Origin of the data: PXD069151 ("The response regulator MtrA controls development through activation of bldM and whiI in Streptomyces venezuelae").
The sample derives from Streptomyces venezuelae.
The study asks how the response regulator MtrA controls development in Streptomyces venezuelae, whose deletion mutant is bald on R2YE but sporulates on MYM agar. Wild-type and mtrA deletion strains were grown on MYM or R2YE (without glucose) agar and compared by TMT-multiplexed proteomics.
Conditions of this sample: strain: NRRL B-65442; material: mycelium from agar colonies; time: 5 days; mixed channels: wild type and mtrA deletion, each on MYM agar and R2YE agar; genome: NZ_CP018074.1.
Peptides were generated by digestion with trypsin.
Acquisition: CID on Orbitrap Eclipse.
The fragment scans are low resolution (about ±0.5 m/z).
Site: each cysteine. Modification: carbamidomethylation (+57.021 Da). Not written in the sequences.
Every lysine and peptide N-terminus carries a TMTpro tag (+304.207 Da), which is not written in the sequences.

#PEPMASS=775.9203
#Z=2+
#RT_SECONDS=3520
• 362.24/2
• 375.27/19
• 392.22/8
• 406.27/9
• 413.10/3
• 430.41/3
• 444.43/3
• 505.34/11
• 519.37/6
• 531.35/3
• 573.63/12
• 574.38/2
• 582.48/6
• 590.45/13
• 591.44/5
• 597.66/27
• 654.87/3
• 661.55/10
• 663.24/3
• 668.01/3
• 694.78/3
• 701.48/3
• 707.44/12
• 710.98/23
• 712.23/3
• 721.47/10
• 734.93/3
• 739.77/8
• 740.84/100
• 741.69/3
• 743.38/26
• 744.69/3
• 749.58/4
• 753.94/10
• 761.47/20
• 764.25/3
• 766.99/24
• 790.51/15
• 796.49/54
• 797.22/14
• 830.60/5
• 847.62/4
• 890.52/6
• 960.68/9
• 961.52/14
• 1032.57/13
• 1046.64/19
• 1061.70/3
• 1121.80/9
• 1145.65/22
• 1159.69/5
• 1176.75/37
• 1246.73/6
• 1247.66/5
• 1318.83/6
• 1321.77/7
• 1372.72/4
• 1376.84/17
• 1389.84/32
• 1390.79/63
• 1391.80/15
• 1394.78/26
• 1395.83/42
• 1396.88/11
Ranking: {"TLAAEGLTDAER": "99%"}
Modified residues: only the fixed ones
Chemical formula: C59[13C]7H112N16[15N]2O24
Calculated mass: 1549.8272 Da
Precursor mass error: -0.8 ppm
Matched intensity: 33%
Backbone bonds with an ion: 10 of 11
Observed mass: 1549.826 Da
Residues whose order the peaks leave open: A10-E11
Labelled peaks:
375.27 y3
406.27 b1
519.37 b2
573.63 y11²⁺
574.38 y5-NH3
590.45 b3
661.55 b4
743.38 y7-H2O
761.47 y7
766.99 prec-H2O²⁺
790.51 b5
847.62 b6
890.52 y8
960.68 b7
961.52 y9
1032.57 y10
1061.70 b8
1145.65 y11
1159.69 b9-NH3
1176.75 b9
1376.84 b11